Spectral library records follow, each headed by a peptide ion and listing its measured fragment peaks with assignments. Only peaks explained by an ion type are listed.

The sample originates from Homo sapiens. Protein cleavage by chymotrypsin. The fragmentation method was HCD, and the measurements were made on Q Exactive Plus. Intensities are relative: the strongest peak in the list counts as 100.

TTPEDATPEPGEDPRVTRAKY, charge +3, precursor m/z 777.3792
175.108	9	a2
182.081	3	y1
199.107	9	internal TP
203.102	7	b2
227.102	16	internal PE
342.129	16	internal PED
399.150	8	internal PGED
413.166	8	internal PEDA
495.795	100	y8²⁺
496.204	8	internal PGEDP
514.212	11	internal PEDAT
625.245	13	internal PEPGED
686.348	10	y12-NH3²⁺
694.868	17	y12²⁺
698.297	2	b7-H2O
710.013	32	y19³⁺
799.404	2	y14-NH3²⁺
807.913	65	y14²⁺
858.438	17	y15²⁺
893.958	12	y16²⁺
942.958	2	y17-NH3²⁺
951.469	21	y17²⁺
990.583	19	y8
1015.991	9	y18²⁺
1064.518	16	y19²⁺
How sure: 0.99

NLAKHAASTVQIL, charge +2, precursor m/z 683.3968
101.071	40	immonium Q
110.071	17	immonium H
132.102	27	y1
200.139	94	a2
228.134	69	b2
245.186	38	y2
299.172	21	b3
355.234	22	y3-H2O
438.737	29	b9-H2O²⁺
447.743	33	b9²⁺
488.272	26	b10-H2O²⁺
497.278	31	b10²⁺
552.304	17	b11-H2O²⁺
552.797	25	b11-NH3²⁺
561.307	100	b11²⁺
617.849	21	b12²⁺
635.363	14	b6
706.399	18	b7
876.468	13	b9-H2O
894.481	41	b9
975.543	18	b10-H2O
993.547	37	b10
1121.608	41	b11
How sure: 0.99

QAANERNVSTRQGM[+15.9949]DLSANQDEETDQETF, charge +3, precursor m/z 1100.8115
102.055	16	immonium E
120.081	33	immonium F
166.086	69	y1
172.108	14	a2
244.093	30	internal NE
258.108	26	internal QE
267.133	89	y2
345.141	15	internal TDQ
359.154	14	internal QET
373.136	31	internal QDE
474.182	30	internal ETDQ
678.336	32	b12²⁺
829.364	22	b15-NH3²⁺
837.879	100	b15²⁺
885.906	34	b16-NH3²⁺
894.421	62	b16²⁺
929.418	18	b17-NH3²⁺
937.930	27	b17²⁺
964.936	25	b18-NH3²⁺
973.449	42	b18²⁺
1030.482	37	b19²⁺
1085.991	28	b20-NH3²⁺
1094.513	44	b20²⁺
1094.792	16	precursor-H2O³⁺
1143.504	32	b21-NH3²⁺
1152.018	37	b21²⁺
1216.523	32	b22²⁺
1272.530	19	b23-NH3²⁺
1281.065	46	b23²⁺
1322.586	18	b24-H2O²⁺
1323.080	35	b24-NH3²⁺
1331.572	30	b24²⁺
1380.090	18	b25-H2O²⁺
1380.590	37	b25-NH3²⁺
1389.115	48	b25²⁺
1453.107	21	b26²⁺
1517.635	24	b27²⁺
How sure: 0.99